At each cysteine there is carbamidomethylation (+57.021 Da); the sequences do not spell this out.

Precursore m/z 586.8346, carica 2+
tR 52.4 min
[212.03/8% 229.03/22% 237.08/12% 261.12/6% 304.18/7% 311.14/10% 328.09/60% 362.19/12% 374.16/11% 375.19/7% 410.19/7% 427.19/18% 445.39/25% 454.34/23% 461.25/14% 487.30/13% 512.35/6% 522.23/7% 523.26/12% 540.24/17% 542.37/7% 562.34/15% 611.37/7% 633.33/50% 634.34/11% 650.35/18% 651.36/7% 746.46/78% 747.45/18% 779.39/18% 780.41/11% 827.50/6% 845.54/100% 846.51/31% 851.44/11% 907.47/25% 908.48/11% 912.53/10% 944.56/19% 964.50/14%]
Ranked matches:
1. NNVVLATVTNK: 99%
PTMs: none | Formula: C50H89N15O17 | Mass error: -1.2 ppm | Intensity explained: 73% | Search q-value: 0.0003 | Protein match: Transcription termination/antitermination protein NusA (nusA, Q5ZZV4) | Location: 162-172 | Measured neutral mass: 1171.655 Da | Residues whose order the peaks leave open: N10-K11
Peak identities:
b2-NH3	212.03
b2	229.03
y2	261.12
b3-NH3	311.14
b3	328.09
y3	362.19
y7²⁺	374.16
b4-NH3	410.19
b4	427.19
y4	461.25
a5	512.35
b5-H2O	522.23
b5-NH3	523.26
b5	540.24
y5	562.34
b6	611.37
y6	633.33
y6 13C	634.34
y7	746.46
y7 13C	747.45
y8-H2O	827.50
y8	845.54
y8 13C	846.51
b9	912.53
y9	944.56

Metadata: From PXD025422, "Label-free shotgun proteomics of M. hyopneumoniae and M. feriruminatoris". Organisms in this study: Mesomycoplasma hyopneumoniae 232 and Mycoplasma feriruminatoris. Sample details: strain: 232; material: cells; medium: Hayflick medium without glucose with 0.5% sodium pyruvate; time: 48 h growth. Digestion: trypsin. Spectra were recorded on LTQ Orbitrap Velos using CID fragmentation. Expect fragment mass errors of up to 0.5 m/z.